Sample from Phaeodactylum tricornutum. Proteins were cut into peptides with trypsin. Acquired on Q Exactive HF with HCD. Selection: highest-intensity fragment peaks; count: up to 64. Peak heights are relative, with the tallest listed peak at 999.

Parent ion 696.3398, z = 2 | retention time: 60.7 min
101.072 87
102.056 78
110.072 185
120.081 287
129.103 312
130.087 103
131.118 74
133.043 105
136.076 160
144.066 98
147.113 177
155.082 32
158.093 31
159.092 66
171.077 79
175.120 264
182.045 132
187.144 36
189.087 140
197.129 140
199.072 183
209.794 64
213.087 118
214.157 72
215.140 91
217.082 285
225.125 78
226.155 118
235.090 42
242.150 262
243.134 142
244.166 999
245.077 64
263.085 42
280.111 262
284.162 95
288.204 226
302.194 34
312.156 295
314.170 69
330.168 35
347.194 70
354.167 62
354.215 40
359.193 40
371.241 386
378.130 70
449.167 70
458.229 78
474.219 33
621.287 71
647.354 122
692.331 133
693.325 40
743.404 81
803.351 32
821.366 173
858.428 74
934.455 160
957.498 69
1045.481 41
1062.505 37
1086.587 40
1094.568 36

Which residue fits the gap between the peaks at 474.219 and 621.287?
The residue matching the gap of 147.068 is phenylalanine (F), residue mass 147.068.

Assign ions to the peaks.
{"101.07": "immonium Q", "102.06": "immonium E", "120.08": "immonium F", "129.10": "y1-18", "130.09": "y1-17", "147.11": "y1", "187.14": "int. TL-28", "189.09": "a2", "197.13": "int. TL-18", "199.07": "b2-18", "213.09": "int. DP", "214.16": "int. LQ-28", "215.14": "int. TL", "217.08": "b2", "225.13": "int. IE-18", "226.16": "y2-18", "242.15": "int. LQ", "243.13": "int. IE", "244.17": "y2", "312.16": "b3-18", "314.17": "int. IEA", "330.17": "b3", "359.19": "y3", "378.13": "int. FDD", "449.17": "int. AFDD", "458.23": "b4", "474.22": "y4", "621.29": "y5", "692.33": "y6", "803.35": "y7-18", "821.37": "y7", "934.46": "y8", "1045.48": "y9-17", "1062.51": "y9"}

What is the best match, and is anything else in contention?
DTLQIEAFDDPK
Estimated probability: 0.99